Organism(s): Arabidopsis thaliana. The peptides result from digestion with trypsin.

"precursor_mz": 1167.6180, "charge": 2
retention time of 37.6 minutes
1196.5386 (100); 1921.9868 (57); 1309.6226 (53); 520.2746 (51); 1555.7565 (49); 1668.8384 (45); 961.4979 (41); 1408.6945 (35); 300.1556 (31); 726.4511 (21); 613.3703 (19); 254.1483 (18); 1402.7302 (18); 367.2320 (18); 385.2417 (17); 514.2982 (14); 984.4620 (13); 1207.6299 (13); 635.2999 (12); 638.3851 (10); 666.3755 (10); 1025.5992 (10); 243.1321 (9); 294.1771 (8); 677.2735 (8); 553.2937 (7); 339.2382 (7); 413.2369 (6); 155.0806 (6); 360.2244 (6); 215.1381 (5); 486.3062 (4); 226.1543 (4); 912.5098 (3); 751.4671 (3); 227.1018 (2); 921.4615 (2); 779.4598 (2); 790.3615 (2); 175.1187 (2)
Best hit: LEGLPGVLFVLPDSYVDPEFK, 0.99
Matched intensity: 89%; Backbone bonds with an ion: 12 of 20; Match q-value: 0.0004; Order taken from the database: L1-E2, P5-V7, P12-D13, S14-V16, P18-E19, F20-K21
Annotation: int PG 155.0806, a2 215.1381, int PE 227.1018, b2 243.1321, int PGV 254.1483, y2 294.1771, b3 300.1556, int VLF 360.2244, int LPGV 367.2320, a4 385.2417, b4 413.2369, int PGVLF 514.2982, y4 520.2746, int PGVLFV 613.3703, y5 635.2999, a7 638.3851, b7 666.3755, int PDSYVD 677.2735, a8 751.4671, b8 779.4598, y17(2+) 961.4979, y8 984.4620, b10 1025.5992, y10 1196.5386, y11 1309.6226, y12 1408.6945, y13 1555.7565, y14 1668.8384, y17 1921.9868